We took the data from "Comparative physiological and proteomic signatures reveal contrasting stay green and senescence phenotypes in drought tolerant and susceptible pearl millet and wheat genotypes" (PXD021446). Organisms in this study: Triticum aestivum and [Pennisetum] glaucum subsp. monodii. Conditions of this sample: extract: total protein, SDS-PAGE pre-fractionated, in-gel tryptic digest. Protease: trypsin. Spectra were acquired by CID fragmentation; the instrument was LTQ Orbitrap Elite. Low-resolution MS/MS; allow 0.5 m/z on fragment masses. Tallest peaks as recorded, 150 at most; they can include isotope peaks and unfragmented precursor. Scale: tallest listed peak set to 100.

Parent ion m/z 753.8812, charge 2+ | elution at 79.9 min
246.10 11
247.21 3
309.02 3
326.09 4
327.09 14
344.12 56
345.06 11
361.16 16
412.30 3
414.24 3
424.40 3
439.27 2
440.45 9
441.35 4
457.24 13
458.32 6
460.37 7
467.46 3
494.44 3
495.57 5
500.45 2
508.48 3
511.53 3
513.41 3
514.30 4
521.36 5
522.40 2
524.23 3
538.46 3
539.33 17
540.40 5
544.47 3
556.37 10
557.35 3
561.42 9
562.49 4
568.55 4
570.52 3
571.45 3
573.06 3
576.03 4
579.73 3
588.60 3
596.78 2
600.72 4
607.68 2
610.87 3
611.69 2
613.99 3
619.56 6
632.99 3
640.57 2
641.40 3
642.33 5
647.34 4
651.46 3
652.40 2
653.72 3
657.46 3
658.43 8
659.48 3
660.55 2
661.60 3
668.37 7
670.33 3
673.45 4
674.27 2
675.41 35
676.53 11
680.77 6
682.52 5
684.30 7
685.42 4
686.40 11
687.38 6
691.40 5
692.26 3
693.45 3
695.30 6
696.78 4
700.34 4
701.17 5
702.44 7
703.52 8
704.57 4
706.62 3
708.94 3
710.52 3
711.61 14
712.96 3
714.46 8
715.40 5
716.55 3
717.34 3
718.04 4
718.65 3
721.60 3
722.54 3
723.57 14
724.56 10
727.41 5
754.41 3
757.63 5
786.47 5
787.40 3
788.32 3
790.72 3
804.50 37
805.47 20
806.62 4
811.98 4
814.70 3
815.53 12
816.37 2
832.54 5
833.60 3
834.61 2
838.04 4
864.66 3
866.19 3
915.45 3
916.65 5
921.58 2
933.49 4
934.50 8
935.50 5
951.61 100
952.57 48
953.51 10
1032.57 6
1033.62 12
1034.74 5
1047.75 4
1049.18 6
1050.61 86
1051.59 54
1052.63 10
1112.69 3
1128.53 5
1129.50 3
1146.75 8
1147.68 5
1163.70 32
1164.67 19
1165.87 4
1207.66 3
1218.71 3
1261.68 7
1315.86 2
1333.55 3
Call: DGK[+43.0058]IVFENTVDAR
Conf.: strong
Elemental formula: C64H103N19O23
Precursor mass error: +0.3 ppm
Explained intensity: 62%
Backbone bonds with an ion: 9 of 12
Order taken from the database: D1-K3, A12-R13
Assigned peaks:
y8 951.61
y9 1050.61
b3 344.12
y9 isotope 1051.59
y8 isotope 952.57
y7 804.50
y6 675.41
y10 1163.70
y7 isotope 805.47
y10 isotope 1164.67
b5-NH3 539.33
y3 361.16
b3-NH3 327.09
b4 457.24
b7-NH3 815.53
y9-NH3 1033.62
b6-NH3 686.40
y6 isotope 676.53
y2 246.10
b5 556.37
b4-NH3 440.45
y5 561.42
b6 703.52
b10 1146.75
y4 460.37
b11 1261.68
y9-H2O 1032.57
b6-NH3 isotope 687.38
y7-H2O 786.47
b5-NH3 isotope 540.40
y9-NH3 isotope 1034.74
b10 isotope 1147.68
b7 832.54
b6 isotope 704.57
y5 isotope 562.49
y8-H2O 933.49
b5-H2O 538.46
b7 isotope 833.60
b5 isotope 557.35
b4-H2O 439.27
b7-NH3 isotope 816.37